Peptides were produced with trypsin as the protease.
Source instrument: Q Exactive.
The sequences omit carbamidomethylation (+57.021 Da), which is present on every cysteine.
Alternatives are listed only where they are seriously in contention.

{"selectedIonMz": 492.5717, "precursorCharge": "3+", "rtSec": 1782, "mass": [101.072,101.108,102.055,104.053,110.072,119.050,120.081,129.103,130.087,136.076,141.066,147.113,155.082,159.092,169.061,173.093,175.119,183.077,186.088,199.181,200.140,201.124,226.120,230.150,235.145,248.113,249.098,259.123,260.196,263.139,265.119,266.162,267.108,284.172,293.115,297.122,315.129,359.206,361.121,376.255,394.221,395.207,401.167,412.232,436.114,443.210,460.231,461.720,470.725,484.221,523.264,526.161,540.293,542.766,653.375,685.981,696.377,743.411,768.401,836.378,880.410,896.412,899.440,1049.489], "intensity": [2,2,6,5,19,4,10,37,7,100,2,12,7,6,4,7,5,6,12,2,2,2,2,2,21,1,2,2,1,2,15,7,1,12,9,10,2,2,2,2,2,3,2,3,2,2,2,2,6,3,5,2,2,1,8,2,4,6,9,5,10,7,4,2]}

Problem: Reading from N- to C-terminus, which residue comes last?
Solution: Lysine, symbol K.

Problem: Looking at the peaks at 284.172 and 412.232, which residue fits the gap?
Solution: Between the peaks lies a gap of 128.060, matching glutamine (Q), for which the residue mass is 128.059.

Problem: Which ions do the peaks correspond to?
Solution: 147.113 -> y(1), 284.172 -> y(2), 412.232 -> y(3), 540.293 -> y(4), 653.375 -> y(5), 768.401 -> y(6), 899.440 -> y(7), 542.766 -> y(9)(2+), 263.139 -> b(2), 129.103 -> y(1)-H2O, 130.087 -> y(1)-NH3, 266.162 -> y(2)-H2O, 394.221 -> y(3)-H2O, 395.207 -> y(3)-NH3, 523.264 -> y(4)-NH3, 235.145 -> a(2), 186.088 -> internal AN, 265.119 -> internal YE-CO, 293.115 -> internal YE, 297.122 -> internal EAN-H2O, 315.129 -> internal EAN, 361.121 -> internal NMD, 101.072 -> Imm-Q, 101.108 -> Imm-K, 102.055 -> Imm-E, 104.053 -> Imm-M, 110.072 -> Imm-H, 136.076 -> Imm-Y

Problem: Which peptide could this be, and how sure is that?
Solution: VYEANMDLQQHK
Estimated confidence: very strong, 99%
Alternatives: none

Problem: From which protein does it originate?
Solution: L-ribulose-5-phosphate 4-epimerase (araD, A0A0B7GQD3, Treponema phagedenis), residues 50 to 61 (not unique: other genes encoding it, 1).